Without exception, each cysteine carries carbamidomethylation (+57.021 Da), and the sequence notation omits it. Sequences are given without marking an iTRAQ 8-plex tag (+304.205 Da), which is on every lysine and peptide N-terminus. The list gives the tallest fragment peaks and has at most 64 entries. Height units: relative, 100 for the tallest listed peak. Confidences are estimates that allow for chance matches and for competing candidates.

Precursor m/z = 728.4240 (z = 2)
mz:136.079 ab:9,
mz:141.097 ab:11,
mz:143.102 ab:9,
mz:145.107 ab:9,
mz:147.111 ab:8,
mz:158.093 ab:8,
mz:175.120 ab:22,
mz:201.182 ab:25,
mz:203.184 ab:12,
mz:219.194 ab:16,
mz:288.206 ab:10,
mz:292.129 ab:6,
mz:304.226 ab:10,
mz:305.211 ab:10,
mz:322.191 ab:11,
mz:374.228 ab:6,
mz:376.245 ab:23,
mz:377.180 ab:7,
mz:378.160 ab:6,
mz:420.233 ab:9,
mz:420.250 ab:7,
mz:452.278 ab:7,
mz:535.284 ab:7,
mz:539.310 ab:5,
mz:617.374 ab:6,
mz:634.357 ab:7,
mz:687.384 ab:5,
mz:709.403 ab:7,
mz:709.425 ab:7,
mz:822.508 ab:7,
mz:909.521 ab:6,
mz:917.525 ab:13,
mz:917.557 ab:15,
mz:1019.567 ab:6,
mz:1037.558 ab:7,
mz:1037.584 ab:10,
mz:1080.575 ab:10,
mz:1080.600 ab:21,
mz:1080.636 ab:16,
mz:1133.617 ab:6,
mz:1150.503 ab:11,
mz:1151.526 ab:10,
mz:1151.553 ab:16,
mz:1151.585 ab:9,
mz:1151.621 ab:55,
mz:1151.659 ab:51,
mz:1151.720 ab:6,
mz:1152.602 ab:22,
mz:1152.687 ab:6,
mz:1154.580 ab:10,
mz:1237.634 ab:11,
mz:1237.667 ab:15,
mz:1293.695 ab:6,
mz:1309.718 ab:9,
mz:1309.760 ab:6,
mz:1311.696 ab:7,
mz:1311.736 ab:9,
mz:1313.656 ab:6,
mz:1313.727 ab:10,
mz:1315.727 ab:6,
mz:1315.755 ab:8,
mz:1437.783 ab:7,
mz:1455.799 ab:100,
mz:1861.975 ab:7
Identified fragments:
- b1, 376.25
- y1, 175.12
- y10, 1080.60
- y9, 917.56
- immonium Y, 136.08
- y1-NH3, 158.09
- y5, 535.28
- b4, 709.43
- y6, 634.36
- b5, 822.51
- y7²⁺, 374.23
- b2, 539.31
Proposed sequence: AYGLLVATTSR, secure
PTMs: only the fixed ones; Calculated mass: 1454.8400 Da; Precursor mass error: -4.5 ppm; Intensity explained: 17%; Backbone bonds with an ion: 6 of 10; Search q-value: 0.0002; Source protein: Neurexin 3 (NRXN3, A0ABI7Y8E1); Observed mass: 1454.833 Da; Residues whose order the peaks leave open: G3-L4, A7-S10

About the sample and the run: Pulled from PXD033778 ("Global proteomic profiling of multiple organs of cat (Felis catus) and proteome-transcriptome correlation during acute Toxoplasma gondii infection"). The analysed material came from Felis catus. Recorded for this sample: time: 7 days post-infection. Cleavage enzyme: trypsin. The experiment used TripleTOF 5600 as its mass spectrometer.